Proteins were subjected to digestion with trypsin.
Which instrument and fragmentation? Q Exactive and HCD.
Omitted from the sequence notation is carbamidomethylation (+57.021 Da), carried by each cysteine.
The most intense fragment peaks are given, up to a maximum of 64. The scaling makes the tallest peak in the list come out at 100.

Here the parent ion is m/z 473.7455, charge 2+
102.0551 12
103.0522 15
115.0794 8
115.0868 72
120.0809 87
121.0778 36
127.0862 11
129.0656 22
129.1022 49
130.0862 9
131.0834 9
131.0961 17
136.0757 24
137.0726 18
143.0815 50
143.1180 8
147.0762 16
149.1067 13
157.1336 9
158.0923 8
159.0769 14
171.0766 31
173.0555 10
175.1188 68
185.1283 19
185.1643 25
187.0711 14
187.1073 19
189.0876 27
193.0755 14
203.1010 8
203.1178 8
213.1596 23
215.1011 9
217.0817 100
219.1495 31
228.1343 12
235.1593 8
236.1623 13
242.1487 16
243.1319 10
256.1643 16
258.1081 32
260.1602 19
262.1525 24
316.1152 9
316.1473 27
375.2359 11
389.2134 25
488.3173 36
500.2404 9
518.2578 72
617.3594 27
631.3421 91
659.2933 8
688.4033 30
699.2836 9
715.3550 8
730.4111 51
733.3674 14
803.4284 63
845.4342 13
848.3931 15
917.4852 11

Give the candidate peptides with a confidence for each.
TDVIEVDR
Estimated probability: 99%

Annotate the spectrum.
b(2) at 217.0817, y(5) at 631.3421, y(4) at 518.2578, y(1) at 175.1188, y(6) at 730.4111, b(3) at 316.1473, a(2) at 189.0876, y(3) at 389.2134, y(7) at 845.4342, imm(E) at 102.0551, y(4)-H2O at 500.2404, y(1)-NH3 at 158.0923